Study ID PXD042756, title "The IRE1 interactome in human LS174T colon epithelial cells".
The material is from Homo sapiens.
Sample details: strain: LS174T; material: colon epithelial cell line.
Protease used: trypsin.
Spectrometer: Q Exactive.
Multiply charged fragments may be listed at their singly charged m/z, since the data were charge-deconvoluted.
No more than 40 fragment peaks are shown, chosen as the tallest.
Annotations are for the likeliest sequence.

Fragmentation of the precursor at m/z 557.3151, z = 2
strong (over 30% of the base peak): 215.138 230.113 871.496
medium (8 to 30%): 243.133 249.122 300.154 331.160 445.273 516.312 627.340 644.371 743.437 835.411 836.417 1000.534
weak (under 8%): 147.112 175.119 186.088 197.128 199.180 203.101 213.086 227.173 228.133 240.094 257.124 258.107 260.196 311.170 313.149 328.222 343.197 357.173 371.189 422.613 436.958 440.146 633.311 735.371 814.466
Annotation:
* 871.50 = y9
* 215.14 = a2
* 743.44 = y7
* 644.37 = y6
* 516.31 = y5
* 243.13 = b2
* 300.15 = b3
* 627.34 = y6-NH3
* 445.27 = y4
* 836.42 = b9-H2O
* 1000.53 = y10
* 147.11 = y1
* 258.11 = internal EGA
* 228.13 = internal VQ
* 186.09 = internal GQ
* 814.47 = y8
* 260.20 = y2
* 343.20 = a4
* 371.19 = b4
* 257.12 = internal QAG
* 357.17 = internal EGAV
Ranked matches:
- LEGAVQAGQLK: secure, 99%
Chemical formula: C48H84N14O16
Calculated monoisotopic mass: 1112.6190 Da
Matched intensity: 72%
Protein match: Plectin (PLEC, Q15149)
Residues: 483-493
Precursor neutral mass: 1112.616 Da